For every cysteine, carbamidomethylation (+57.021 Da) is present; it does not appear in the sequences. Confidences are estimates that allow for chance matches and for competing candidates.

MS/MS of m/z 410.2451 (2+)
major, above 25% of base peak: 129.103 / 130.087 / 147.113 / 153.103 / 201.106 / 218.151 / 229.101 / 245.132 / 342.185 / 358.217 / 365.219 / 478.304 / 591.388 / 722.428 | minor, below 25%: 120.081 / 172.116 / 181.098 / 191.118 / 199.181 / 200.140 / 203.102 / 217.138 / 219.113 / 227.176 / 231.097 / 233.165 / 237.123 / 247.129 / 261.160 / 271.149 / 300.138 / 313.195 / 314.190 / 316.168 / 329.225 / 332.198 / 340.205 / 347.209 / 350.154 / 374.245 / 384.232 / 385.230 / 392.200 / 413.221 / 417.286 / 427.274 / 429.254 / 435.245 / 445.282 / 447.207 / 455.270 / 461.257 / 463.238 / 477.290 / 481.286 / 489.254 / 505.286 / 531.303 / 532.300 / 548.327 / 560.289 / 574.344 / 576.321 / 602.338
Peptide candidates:
1. PMIIFAK (99%)
Elemental formula: C40H66N8O8S
Calculated monoisotopic mass: 818.4724 Da
Intensity explained: 84%
Protein match: Uroporphyrinogen decarboxylase (UROD, P06132)
Location: 257-263
Organism: Homo sapiens
Precursor neutral mass: 818.476 Da
Stretches of unproven order: none
Fragment assignments: 120.081 (imm F), 129.103 (y1-H2O+), 130.087 (y1-NH3+), 147.113 (y1+), 191.118 (internal-FA-CO), 199.181 (internal-II-CO), 200.140 (y2-H2O+), 201.106 (a2+), 217.138 (internal-MI-CO), 218.151 (y2+), 219.113 (internal-FA), 227.176 (internal-II), 229.101 (b2+), 233.165 (internal-IF-CO), 245.132 (internal-MI), 261.160 (internal-IF), 314.190 (a3+), 332.198 (internal-IFA), 342.185 (b3+), 347.209 (y3-H2O+), 358.217 (internal-MII), 365.219 (y3+), 374.245 (internal-IIF), 427.274 (a4+), 445.282 (internal-IIFA), 455.270 (b4+), 478.304 (y4+), 505.286 (internal-MIIF), 574.344 (a5+), 591.388 (y5+), 602.338 (b5+), 722.428 (y6+)

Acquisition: Taxon: Homo sapiens. The method of fragmentation was HCD.